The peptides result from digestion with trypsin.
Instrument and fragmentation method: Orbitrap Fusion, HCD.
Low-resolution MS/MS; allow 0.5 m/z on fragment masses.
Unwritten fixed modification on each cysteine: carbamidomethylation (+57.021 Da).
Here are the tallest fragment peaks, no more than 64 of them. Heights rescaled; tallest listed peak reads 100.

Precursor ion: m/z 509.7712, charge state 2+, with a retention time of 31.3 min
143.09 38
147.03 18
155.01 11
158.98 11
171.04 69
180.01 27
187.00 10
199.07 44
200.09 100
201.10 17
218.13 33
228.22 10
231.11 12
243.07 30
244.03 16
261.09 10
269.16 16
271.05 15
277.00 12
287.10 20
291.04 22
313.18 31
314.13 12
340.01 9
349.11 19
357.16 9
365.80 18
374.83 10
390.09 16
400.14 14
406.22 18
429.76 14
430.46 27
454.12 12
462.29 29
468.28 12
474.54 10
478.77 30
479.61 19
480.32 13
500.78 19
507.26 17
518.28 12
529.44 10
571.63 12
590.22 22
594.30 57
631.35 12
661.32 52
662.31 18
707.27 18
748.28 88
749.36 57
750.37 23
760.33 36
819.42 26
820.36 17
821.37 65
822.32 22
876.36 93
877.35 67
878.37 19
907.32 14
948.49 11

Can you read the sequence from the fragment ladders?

The 2+ precursor ion, m/z 509.7712, has neutral mass 1017.528 Da.

y ladder as read from the C-terminus, with water plus a proton (19.018) as the base:
y1 147.03: +128.01 = K/Q
y2 218.13: +71.10 = A
y3 349.11: +130.98 = M
y4 462.29: +113.18 = L/I
y5 590.22: +127.93 = K/Q
y6 661.32: +71.10 = A
y7 748.28: +86.96 = S
y8 819.42: +71.14 = A
y9 876.36: +56.94 = G
End of the y ladder to MH+: 142.18 = maybe A + A

The b series goes from the N-terminus, and its starting value is a proton (1.007):
b2 143.09: +142.08 = maybe A + A
b3 200.09: +57.00 = G
b4 271.05: +70.96 = A

That gives [142.08]GASA(K/Q)LMA(K/Q); these steps do not settle the rest. Read L as L or I.

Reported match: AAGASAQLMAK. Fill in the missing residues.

142.08 = AA (calculated 142.074)
Peptide mass: 1017.528 Da (calculated).

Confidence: 0.99
Ion assignments:
m/z 143.09: b2
m/z 147.03: y1
m/z 200.09: b3
m/z 218.13: y2
m/z 271.05: b4
m/z 349.11: y3
m/z 374.83: y7++
m/z 462.29: y4
m/z 500.78: prec-H2O++
m/z 590.22: y5
m/z 661.32: y6
m/z 662.31: y6 13C
m/z 748.28: y7
m/z 819.42: y8
m/z 820.36: y8 13C
m/z 876.36: y9
m/z 877.35: y9 13C